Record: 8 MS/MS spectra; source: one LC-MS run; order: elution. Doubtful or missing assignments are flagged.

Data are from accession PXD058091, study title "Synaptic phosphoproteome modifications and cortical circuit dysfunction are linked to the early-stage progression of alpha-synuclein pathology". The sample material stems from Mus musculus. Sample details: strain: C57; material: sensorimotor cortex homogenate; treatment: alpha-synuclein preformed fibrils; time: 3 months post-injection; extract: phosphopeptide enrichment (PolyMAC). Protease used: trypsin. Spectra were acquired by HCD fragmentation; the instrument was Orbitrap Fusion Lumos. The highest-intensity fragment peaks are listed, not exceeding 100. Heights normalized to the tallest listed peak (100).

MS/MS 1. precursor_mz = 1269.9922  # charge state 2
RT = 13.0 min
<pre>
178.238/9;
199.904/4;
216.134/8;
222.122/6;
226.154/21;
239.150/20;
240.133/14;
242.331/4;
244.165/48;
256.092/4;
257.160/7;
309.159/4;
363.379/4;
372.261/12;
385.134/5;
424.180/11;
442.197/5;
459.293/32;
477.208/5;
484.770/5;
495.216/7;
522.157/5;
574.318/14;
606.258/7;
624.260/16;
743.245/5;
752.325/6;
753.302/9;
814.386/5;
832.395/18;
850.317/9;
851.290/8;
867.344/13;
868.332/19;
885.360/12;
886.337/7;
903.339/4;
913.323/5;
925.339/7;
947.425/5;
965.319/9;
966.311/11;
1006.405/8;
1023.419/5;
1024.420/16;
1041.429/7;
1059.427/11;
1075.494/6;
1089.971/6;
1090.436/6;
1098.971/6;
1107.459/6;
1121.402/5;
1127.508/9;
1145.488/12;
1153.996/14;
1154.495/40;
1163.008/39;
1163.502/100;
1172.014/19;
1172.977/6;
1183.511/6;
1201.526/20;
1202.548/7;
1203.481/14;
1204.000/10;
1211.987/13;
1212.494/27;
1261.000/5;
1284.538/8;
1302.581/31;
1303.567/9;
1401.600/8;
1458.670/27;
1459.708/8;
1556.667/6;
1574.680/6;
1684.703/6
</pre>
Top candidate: QKS(+79.97)DAEEDGVTGS(+79.97)QDEEDSKPK 0.85; QKS(+79.97)DAEEDGVT(+79.97)GSQDEEDSKPK 0.10
Positional isomers that this scan does not fully resolve.
Ion assignments, taking the likeliest candidate: 226.15 = y2-H2O, 239.15 = b2-H2O, 240.13 = b2-NH3, 244.17 = y2, 257.16 = b2, 372.26 = y3, 459.29 = y4, 522.16 = b4-NH3, 574.32 = y5, 814.39 = y7-H2O, 832.40 = y7, 851.29 = b7-NH3, 885.36 = b8-H3PO4, 947.43 = y8, 965.32 = b8-H2O, 966.31 = b8-NH3, 1041.43 = b10-H3PO4, 1075.49 = y9, 1121.40 = b10-H2O, 1201.53 = y11-H3PO4, 1261.00 = precursor-H2O(2+), 1302.58 = y12-H3PO4, 1458.67 = y14-H3PO4, 1556.67 = y14

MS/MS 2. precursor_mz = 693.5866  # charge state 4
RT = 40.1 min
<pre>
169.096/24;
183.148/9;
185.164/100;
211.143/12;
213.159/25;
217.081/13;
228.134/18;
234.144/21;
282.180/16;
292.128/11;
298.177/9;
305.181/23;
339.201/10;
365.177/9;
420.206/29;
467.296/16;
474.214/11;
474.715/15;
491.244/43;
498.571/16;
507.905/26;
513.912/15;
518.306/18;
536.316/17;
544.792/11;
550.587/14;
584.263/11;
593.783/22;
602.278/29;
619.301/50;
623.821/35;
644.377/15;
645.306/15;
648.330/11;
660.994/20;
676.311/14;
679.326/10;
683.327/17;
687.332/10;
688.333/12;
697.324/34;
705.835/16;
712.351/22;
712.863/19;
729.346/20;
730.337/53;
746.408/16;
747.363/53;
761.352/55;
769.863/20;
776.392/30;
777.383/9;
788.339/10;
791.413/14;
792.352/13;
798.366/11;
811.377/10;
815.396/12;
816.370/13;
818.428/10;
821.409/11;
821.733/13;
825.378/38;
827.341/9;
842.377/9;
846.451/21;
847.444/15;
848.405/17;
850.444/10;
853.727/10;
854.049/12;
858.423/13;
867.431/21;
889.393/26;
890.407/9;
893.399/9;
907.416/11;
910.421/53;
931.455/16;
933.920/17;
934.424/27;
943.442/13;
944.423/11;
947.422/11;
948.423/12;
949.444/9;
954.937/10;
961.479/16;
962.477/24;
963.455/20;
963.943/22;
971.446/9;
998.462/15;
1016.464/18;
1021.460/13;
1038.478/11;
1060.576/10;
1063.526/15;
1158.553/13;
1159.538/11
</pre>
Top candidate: VIPALGKS(+79.97)PPHHSGFQQYQQADASK 0.55; VIPALGKSPPHHS(+79.97)GFQQYQQADASK 0.35
Positional isomers that this scan does not fully resolve.
Ion assignments, taking the likeliest candidate: 185.16 = a2, 213.16 = b2, 234.14 = y2, 282.18 = internal IPA, 292.13 = internal SGF, 305.18 = y3, 339.20 = internal PALG, 365.18 = y7-H2O(2+), 420.21 = y4, 467.30 = internal PALGK, 474.21 = y5-NH3, 491.24 = y5, 602.28 = y6-NH3, 619.30 = y6, 730.34 = y7-NH3, 747.36 = y7, 846.45 = b8, 853.73 = y23(3+), 858.42 = b16-H2O(2+), 867.43 = b16(2+), 893.40 = y8-NH3, 910.42 = y8, 931.46 = b17(2+), 954.94 = y17-NH3(2+), 963.46 = y17(2+), 1021.46 = y9-NH3, 1038.48 = y9

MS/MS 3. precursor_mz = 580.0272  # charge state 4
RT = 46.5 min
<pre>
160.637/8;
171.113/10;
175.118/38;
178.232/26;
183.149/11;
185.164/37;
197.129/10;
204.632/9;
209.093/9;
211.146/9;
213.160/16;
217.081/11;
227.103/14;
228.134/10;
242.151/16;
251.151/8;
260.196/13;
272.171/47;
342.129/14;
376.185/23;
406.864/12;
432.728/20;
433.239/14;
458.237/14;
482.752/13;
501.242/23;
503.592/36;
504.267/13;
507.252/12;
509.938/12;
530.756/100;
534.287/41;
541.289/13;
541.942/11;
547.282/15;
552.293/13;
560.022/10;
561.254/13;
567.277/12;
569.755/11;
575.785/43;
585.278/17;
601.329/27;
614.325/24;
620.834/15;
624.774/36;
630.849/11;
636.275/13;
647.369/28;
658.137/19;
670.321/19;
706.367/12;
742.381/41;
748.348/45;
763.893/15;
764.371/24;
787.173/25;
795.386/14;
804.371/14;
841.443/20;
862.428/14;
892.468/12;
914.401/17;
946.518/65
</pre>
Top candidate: RSEGALQVLDPGSRT(+79.97)PDGEPR 0.55; RSEGALQVLDPGS(+79.97)RTPDGEPR 0.35
Positional isomers that this scan does not fully resolve.
Ion assignments, taking the likeliest candidate: 175.12 = y1, 242.15 = internal GAL, 272.17 = y2, 458.24 = y4, 501.24 = b5, 575.79 = y11-H3PO4(2+), 614.33 = b6, 624.77 = y11(2+), 670.32 = y6, 742.38 = b7, 841.44 = b8

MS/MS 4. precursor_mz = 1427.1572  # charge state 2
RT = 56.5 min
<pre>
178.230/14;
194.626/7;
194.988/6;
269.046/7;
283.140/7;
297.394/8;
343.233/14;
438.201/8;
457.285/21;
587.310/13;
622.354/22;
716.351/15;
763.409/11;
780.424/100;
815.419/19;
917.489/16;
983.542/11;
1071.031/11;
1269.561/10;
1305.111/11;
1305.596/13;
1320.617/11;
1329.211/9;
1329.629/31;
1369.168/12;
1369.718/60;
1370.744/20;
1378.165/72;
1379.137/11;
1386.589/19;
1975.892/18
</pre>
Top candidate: KTEEVEVES(+79.97)EEDPILEHPPENPVK 0.90
Ion assignments: 343.23 = y3, 438.20 = internal PPEN, 457.29 = y4, 587.31 = b5, 716.35 = b6, 763.41 = y7-NH3, 780.42 = y7, 815.42 = b7, 917.49 = y8, 1305.11 = b23-H3PO4(2+), 1378.17 = precursor-H3PO4(2+), 1386.59 = b12-H3PO4, 1975.89 = b17-H3PO4

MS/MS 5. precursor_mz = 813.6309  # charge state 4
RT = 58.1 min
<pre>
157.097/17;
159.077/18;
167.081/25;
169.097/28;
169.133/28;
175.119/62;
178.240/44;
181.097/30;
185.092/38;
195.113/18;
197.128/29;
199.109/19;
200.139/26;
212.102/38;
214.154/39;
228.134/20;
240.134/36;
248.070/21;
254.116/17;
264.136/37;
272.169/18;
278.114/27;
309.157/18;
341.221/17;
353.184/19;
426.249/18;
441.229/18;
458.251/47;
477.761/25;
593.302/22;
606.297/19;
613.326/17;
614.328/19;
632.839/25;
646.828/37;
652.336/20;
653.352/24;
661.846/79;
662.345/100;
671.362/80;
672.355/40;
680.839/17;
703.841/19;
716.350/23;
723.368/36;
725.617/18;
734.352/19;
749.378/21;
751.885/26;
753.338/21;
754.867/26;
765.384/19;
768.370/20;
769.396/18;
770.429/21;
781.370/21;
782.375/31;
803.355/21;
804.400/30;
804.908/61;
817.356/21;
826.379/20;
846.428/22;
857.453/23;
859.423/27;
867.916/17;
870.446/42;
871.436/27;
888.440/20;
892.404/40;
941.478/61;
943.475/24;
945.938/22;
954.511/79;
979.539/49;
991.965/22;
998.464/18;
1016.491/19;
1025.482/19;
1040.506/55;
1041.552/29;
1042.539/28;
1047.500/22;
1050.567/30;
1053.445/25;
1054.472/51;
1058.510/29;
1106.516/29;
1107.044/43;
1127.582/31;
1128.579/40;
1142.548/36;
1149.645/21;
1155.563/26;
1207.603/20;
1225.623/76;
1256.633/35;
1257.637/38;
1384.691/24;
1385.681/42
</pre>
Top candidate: GTPVHTPKES(+79.97)PAGTPNPT(+79.97)PPSSPSVGGVPWR 0.55; GTPVHTPKES(+79.97)PAGT(+79.97)PNPTPPSSPSVGGVPWR 0.15; GTPVHTPKESPAGT(+79.97)PNPT(+79.97)PPSSPSVGGVPWR 0.10
Positional isomers that this scan does not fully resolve.
Ion assignments, taking the likeliest candidate: 159.08 = b2, 175.12 = y1, 228.13 = a3, 309.16 = internal PNP, 441.23 = y3-NH3, 458.25 = y3, 477.76 = y9(2+), 593.30 = b6, 613.33 = y12(2+), 661.85 = y13(2+), 662.35 = y13(2+) M+1, 671.36 = y6, 672.36 = b7-H2O, 751.89 = y15-H3PO4(2+), 770.43 = y7, 817.36 = b16-H2O(2+), 826.38 = b16(2+), 857.45 = y8, 954.51 = y9, 1041.55 = y10, 1053.45 = b20-H2O(2+), 1128.58 = y11, 1207.60 = y12-H2O, 1225.62 = y12

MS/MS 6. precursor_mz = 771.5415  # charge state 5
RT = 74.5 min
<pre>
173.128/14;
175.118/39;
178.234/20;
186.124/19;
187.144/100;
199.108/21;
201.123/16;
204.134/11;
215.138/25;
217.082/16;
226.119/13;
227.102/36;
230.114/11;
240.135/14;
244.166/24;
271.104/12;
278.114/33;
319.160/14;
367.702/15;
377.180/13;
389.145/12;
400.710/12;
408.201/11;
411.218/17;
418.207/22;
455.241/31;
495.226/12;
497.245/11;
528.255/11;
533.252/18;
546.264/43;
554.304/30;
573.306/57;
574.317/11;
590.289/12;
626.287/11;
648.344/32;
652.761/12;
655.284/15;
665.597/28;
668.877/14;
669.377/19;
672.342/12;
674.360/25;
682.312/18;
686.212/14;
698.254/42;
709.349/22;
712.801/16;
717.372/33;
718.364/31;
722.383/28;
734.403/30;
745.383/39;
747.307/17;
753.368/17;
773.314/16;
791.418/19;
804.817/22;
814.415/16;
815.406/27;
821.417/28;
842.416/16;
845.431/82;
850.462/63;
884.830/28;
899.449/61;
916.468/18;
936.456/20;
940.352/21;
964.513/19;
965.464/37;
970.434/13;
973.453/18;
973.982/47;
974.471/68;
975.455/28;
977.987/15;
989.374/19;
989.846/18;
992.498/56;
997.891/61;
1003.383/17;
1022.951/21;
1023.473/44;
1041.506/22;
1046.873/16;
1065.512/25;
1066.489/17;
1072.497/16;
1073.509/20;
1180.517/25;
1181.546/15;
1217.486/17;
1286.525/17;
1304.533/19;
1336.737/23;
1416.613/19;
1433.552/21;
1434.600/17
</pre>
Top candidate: TLLDHEYDDDSEYNVDSYNMPVKDVDKELS(+79.97)PK 0.90
Ion assignments: 187.14 = a2, 215.14 = b2, 244.17 = y2, 377.18 = internal YNV, 652.76 = b11(2+), 668.88 = y12-H3PO4(2+), 669.38 = y12-H3PO4(2+) M+1, 682.31 = y17(3+), 709.35 = b6, 734.40 = y13-H3PO4(2+), 791.42 = y14-H3PO4(2+), 916.47 = y16-H3PO4(2+), 965.46 = y16(2+), 973.98 = y17-H3PO4(2+), 997.89 = b17-NH3(2+), 1022.95 = y17(2+), 1072.50 = y18(2+), 1217.49 = b10, 1286.53 = b11-H2O, 1304.53 = b11, 1336.74 = y12-H3PO4, 1433.55 = b12

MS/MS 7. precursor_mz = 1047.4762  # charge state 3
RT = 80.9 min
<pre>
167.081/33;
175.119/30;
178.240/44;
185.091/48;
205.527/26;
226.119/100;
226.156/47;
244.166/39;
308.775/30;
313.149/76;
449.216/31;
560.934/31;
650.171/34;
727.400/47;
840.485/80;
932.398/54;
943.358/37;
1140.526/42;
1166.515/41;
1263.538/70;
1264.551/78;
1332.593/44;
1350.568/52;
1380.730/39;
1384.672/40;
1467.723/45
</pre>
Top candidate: KPSLVSDLPWEGASPQSPSFSGSEDSGS(+79.97)PK 0.55; KPSLVSDLPWEGASPQSPSFSGSEDS(+79.97)GSPK 0.25; KPSLVSDLPWEGASPQSPSFSGS(+79.97)EDSGSPK 0.05
Positional isomers that this scan does not fully resolve.
Ion assignments, taking the likeliest candidate: 167.08 = internal PS-H2O, 185.09 = internal PS, 226.12 = internal PQ, 226.16 = b2, 244.17 = y2, 313.15 = internal SPQ, 727.40 = b7, 840.49 = b8, 932.40 = y10-H3PO4, 943.36 = y9, 1166.52 = y12-H3PO4, 1263.54 = y13-H3PO4, 1264.55 = y13-H3PO4 M+1, 1350.57 = y14-H3PO4, 1380.73 = b13

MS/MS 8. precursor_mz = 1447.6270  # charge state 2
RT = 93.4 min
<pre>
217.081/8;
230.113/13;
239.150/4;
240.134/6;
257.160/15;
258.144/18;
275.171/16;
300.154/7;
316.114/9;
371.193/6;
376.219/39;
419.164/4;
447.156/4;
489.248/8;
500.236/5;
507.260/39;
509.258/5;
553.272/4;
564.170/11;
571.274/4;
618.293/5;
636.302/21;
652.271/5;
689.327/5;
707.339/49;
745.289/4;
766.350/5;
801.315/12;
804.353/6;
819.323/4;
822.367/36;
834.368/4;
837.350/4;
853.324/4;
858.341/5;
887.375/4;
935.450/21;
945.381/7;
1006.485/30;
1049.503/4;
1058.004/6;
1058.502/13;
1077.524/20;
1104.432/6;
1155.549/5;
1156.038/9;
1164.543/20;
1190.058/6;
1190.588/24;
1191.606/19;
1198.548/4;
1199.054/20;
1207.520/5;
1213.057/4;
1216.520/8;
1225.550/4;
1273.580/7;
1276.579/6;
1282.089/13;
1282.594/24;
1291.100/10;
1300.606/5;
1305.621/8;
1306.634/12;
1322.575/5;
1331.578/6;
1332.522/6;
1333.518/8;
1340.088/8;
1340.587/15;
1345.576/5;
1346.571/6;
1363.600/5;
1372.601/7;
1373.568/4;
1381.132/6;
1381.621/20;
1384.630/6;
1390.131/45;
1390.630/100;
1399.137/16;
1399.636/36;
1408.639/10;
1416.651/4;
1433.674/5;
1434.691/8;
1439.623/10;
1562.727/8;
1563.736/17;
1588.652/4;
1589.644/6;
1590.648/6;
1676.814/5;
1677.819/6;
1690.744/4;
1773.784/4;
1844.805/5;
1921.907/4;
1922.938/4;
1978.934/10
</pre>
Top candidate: SEPSSPDHGSS(+79.97)AIEQDLAALDAEMTQK 0.30; S(+79.97)EPSSPDHGSSAIEQDLAALDAEMTQK 0.30; SEPSSPDHGS(+79.97)SAIEQDLAALDAEMTQK 0.15; SEPSS(+79.97)PDHGSSAIEQDLAALDAEMTQK 0.15
Positional isomers that this scan does not fully resolve.
Ion assignments, taking the likeliest candidate: 217.08 = b2, 257.16 = y2-H2O, 258.14 = y2-NH3, 275.17 = y2, 300.15 = internal DLA, 316.11 = internal DAE, 371.19 = internal IEQ, 376.22 = y3, 447.16 = internal DAEM, 489.25 = y4-H2O, 507.26 = y4, 618.29 = y5-H2O, 636.30 = y5, 689.33 = y6-H2O, 707.34 = y6, 804.35 = y7-H2O, 819.32 = b8-H2O, 822.37 = y7, 935.45 = y8, 1006.49 = y9, 1077.52 = y10, 1198.55 = y23-H3PO4(2+), 1305.62 = y12, 1306.63 = y12 M+1, 1332.52 = b13, 1333.52 = b13 M+1, 1562.73 = y14